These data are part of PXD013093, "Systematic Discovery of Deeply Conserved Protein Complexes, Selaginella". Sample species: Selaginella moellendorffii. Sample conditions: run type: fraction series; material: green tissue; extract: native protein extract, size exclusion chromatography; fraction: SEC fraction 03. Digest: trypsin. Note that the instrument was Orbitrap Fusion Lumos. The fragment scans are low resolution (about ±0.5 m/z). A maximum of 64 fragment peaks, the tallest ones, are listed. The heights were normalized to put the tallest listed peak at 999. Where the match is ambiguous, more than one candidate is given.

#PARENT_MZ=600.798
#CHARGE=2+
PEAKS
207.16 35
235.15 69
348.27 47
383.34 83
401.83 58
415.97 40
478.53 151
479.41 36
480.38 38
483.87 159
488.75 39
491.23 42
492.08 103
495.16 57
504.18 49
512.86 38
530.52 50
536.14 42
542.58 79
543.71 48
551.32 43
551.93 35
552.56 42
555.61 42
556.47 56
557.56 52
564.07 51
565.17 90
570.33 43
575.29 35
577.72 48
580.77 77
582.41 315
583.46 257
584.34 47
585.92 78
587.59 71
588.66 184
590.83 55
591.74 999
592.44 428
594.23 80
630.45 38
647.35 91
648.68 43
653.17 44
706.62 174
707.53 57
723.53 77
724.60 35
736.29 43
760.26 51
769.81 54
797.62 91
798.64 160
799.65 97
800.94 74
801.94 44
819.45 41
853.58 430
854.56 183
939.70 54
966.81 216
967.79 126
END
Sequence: AYIFDITDSR - 99%
Mods: none | Calculated monoisotopic mass: 1199.5823 Da | Explained intensity: 41% | Cleavages seen: 6 of 9 | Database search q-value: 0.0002 | Precursor neutral mass: 1199.581 Da | Residues the ladder does not order: A1-Y2, T7-D8, S9-R10
Peak labels: 591.74 -> y5+, 853.58 -> y7+, 966.81 -> y8+, 854.56 -> y7+ M+1, 706.62 -> y6+, 483.87 -> y8++, 478.53 -> y4+, 967.79 -> y8+ M+1, 723.53 -> b6+, 707.53 -> y6+ M+1, 939.70 -> b8+, 479.41 -> y4+ M+1, 724.60 -> b6+ M+1